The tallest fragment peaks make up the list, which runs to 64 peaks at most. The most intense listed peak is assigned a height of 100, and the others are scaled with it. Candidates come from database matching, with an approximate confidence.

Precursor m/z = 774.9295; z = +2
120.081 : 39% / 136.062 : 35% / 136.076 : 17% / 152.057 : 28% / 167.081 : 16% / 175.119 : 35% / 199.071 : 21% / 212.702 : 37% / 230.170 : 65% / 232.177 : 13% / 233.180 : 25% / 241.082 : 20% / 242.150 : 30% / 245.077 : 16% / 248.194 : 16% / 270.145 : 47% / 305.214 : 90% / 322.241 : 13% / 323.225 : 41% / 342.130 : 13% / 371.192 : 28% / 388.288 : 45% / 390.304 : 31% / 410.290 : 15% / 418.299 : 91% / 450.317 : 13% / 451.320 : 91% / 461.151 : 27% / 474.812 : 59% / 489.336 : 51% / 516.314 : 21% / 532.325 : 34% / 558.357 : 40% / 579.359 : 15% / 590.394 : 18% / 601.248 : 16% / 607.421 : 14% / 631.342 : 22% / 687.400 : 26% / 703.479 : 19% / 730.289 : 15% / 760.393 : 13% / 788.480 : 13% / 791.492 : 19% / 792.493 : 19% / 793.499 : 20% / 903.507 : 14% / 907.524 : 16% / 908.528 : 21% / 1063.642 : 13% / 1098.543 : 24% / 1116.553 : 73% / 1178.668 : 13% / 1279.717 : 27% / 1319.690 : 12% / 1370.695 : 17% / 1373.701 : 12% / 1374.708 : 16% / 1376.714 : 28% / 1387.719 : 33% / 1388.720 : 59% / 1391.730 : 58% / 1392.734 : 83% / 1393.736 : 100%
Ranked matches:
* (ac)-GAVTDDEVIRK(tmtpro): 0.99
Modified residues: acetylation on the N-terminus and a TMTpro tag on K11 | Chemical formula: C60[13C]7H114N16[15N]2O23 | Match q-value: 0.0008 | Protein: THO complex subunit 7 homolog (Thoc7, Q7TMY4) | Protein positions: 2-12 | Stretches of unproven order: G1-V3, V8-I9
Fragment assignments: {"y1": 451.320, "y2": 607.421, "y5++": 474.812, "y6": 1063.642, "y6++": 532.325, "y7": 1178.668, "y8": 1279.717, "b3": 270.145, "b4": 371.192, "b6": 601.248, "b7": 730.289, "b10": 1098.543, "y2-NH3": 590.394, "y3-NH3": 703.479, "a3": 242.150, "internal TDDE": 461.151, "tag ion": 305.214}

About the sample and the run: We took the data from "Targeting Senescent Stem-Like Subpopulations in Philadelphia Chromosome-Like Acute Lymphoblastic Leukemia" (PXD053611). The sample was sourced from Mus musculus. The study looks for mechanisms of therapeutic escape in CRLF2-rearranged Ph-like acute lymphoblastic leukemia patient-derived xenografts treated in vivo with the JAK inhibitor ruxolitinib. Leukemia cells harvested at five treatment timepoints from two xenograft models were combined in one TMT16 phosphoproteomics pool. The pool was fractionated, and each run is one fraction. Conditions of this sample: run type: fraction series; material: leukemia cells from xenograft; health: CRLF2-rearranged Ph-like B-cell acute lymphoblastic leukemia; treatment: ruxolitinib in vivo; extract: TiO2 phosphopeptide enrichment; mixed channels: ruxolitinib 0, 3, 7, 28, 56 days in two xenograft models; fraction: 14. enzyme=trypsin. Precursors were fragmented using HCD; instrument: Q Exactive HF.